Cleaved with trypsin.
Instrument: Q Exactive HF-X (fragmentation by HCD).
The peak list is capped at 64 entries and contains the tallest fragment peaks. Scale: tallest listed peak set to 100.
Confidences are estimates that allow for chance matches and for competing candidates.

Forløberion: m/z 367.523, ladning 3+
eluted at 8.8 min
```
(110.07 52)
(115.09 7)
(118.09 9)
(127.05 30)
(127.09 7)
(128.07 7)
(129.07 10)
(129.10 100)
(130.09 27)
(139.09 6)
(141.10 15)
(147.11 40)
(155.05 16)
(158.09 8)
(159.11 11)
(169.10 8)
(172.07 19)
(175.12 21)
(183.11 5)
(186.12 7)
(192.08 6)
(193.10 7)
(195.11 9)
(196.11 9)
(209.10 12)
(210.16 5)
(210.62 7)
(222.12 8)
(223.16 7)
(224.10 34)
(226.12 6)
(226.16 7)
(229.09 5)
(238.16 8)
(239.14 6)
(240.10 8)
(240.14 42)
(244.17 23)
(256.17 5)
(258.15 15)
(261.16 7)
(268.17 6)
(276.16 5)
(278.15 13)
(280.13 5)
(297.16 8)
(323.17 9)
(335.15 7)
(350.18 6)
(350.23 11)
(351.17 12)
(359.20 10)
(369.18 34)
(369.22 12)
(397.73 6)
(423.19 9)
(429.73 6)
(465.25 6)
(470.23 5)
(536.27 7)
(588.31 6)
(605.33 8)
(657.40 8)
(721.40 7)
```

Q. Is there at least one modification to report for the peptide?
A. Yes. Present: carbamidomethylation on K5 and oxidation on M7.

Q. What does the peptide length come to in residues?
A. Its length is 9 residues.

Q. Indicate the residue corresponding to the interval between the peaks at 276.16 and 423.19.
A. Taking the difference yields 147.03, in agreement with methionine (M) with oxidation, residue mass 147.04.

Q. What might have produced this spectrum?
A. GNAHK[Carbamidomethyl]IM[Oxidation]EK
Reliability: highly likely
Lower-ranked matches: none in contention

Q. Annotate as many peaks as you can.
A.
129.10 y1-H2O+
110.07 immonium H
147.11 y1+
130.09 y1-NH3+
172.07 b2+
155.05 b2-NH3+
258.15 y2-H2O+
359.20 y3-CH4SO+
423.19 y3+
657.40 y5-CH4SO+
536.27 y4+
721.40 y5+
429.73 y6++
465.25 y7++
397.73 y6-CH4SO++
276.16 y2+

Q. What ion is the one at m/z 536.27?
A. Ion: y4+. m/z: 536.27. Corresponds to the last 4 residues (IMEK), charge 1+.